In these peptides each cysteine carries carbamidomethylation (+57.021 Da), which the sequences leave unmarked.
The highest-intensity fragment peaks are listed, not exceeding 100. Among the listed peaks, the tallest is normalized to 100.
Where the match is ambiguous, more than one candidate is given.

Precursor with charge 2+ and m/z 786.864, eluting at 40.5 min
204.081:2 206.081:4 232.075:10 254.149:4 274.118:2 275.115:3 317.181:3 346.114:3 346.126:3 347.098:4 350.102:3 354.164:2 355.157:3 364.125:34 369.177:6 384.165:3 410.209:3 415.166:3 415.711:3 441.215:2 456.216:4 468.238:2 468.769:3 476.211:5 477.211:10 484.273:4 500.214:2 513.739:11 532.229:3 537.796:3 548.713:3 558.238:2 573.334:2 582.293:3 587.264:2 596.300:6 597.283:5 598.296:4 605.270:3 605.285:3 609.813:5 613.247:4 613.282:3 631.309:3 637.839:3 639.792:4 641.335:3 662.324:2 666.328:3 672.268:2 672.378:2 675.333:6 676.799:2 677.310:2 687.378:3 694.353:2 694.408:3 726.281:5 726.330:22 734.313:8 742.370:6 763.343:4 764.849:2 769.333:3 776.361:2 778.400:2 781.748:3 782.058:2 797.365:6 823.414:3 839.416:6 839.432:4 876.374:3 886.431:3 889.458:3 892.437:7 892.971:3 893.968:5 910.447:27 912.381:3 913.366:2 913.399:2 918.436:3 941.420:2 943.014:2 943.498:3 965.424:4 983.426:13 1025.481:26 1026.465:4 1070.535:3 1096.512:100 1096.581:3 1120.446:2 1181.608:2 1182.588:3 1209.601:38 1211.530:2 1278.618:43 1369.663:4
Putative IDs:
- TLM(ox)GEDASESLFTR, 0.90
Formula: C65H105N17O26S
Share of listed intensity explained: 12%
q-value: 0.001
Annotated peaks: 839.432 -> y7 | 910.447 -> y8 | 1025.481 -> y9 | 1211.530 -> y11 | 734.313 -> b7 | 892.437 -> y8-H2O | 597.283 -> y11-H2O++

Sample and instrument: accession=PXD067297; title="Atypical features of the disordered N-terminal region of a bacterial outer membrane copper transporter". The specimen is from Caulobacter vibrioides NA1000. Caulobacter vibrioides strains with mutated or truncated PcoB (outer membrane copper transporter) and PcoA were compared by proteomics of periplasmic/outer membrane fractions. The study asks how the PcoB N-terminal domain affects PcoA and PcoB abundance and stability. Sample details: strain: NA1000; medium: PYE. Peptides were produced with trypsin as the protease. Source instrument: timsTOF Pro.